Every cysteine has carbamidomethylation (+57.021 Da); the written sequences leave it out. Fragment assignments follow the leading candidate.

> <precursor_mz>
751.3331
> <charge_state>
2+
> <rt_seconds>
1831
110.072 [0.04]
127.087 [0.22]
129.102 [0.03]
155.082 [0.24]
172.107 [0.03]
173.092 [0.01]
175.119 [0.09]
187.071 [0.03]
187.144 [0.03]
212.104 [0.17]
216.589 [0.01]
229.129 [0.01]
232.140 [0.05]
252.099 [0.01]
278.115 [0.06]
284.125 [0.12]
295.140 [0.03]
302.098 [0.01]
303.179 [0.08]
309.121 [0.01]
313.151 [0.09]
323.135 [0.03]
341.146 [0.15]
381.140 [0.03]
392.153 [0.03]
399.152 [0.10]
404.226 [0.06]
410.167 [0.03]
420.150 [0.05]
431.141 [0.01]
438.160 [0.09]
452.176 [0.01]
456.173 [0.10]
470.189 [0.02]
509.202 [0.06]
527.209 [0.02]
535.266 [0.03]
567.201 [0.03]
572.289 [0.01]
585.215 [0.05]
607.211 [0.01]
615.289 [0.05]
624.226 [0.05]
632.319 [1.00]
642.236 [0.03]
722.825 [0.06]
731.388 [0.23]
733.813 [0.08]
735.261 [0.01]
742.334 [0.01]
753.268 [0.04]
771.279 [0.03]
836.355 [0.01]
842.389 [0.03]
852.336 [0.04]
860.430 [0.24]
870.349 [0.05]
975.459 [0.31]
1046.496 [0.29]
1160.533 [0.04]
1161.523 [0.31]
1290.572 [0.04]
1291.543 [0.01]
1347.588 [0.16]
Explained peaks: 127.087: a(2); 155.082: b(2); 173.092: internal-TA; 175.119: y(1); 187.071: internal-GE; 212.104: b(3); 232.140: y(2); 284.125: internal-PGE; 302.098: internal-GEN(+0.98); 303.179: y(3); 313.151: a(4); 323.135: b(4)-H2O; 341.146: b(4); 399.152: internal-PGEN(+0.98); 404.226: y(4); 431.141: internal-EN(+0.98)AD; 438.160: b(5)-H2O; 456.173: b(5); 470.189: internal-PGEN(+0.98)A; 509.202: b(6)-H2O; 527.209: b(6); 535.266: y(5); 585.215: internal-PGEN(+0.98)AD; 615.289: y(6)-NH3; 624.226: b(7)-H2O; 632.319: y(6); 642.236: b(7); 722.825: y(14)²⁺; 731.388: y(7); 742.334: precursor-H2O²⁺; 753.268: b(8)-H2O; 771.279: b(8); 852.336: b(9)-H2O; 860.430: y(8); 870.349: b(9); 975.459: y(9); 1046.496: y(10); 1161.523: y(11); 1290.572: y(12); 1347.588: y(13)
Likeliest peptide: GPGEN(+0.98)ADEVPMTAGR (99%)
Molecular formula: C60H96N18O25S; Matched intensity: 88%; Protein match: Acetate--CoA ligase (acs, Q0RDF8); Organism: Frankia alni; Measured neutral mass: 1500.652 Da

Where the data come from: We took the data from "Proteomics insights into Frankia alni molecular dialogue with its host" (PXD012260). The origin of the sample is Frankia alni ACN14a. Recorded for this sample: strain: ACN14a. Enzymatic digestion was performed using trypsin. Data were collected on Q Exactive.